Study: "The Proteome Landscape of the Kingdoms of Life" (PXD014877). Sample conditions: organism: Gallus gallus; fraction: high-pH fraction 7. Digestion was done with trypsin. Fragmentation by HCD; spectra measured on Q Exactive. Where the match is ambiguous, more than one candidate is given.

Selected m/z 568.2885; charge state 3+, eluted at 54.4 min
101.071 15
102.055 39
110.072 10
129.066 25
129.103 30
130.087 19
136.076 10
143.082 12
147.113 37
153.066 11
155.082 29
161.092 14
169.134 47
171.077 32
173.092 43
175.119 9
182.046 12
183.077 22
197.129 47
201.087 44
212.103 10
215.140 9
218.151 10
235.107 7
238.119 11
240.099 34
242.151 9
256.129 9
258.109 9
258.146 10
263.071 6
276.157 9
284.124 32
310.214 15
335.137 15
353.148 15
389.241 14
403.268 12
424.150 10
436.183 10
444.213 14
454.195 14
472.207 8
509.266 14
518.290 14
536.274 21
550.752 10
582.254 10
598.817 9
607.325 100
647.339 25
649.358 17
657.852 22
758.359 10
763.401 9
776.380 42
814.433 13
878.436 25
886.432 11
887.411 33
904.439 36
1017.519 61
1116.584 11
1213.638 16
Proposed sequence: EATSTPVLQEEDK(cam)AK (confidence 90%)
Modified residues: carbamidomethylation on K13
Molecular formula: C71H119N19O29
Theoretical neutral mass: 1701.8421 Da
Mass error: +0.9 ppm
Explained intensity: 67%
Bonds covered: 12 of 14
Observed mass: 1701.844 Da
Order not fixed by the main ion series: E1-A2, T3-S4
Assignments:
101.071: immonium Q
102.055: a1
129.103: y1-18
130.087: y1-17
147.113: y1
169.134: internal PV-28
173.092: a2
183.077: b2-18
197.129: internal PV
201.087: b2
218.151: y2
240.099: internal QE-18
242.151: internal LQ
258.109: internal QE
284.124: b3-18
310.214: internal PVL
403.268: y3
444.213: y7-17^2+
472.207: b5-18
509.266: y8^2+
518.290: y4
598.817: y10-17^2+
607.325: y10^2+
647.339: y5
657.852: y11^2+
776.380: y6
886.432: y7-18
887.411: y7-17
904.439: y7
1017.519: y8
1116.584: y9
1213.638: y10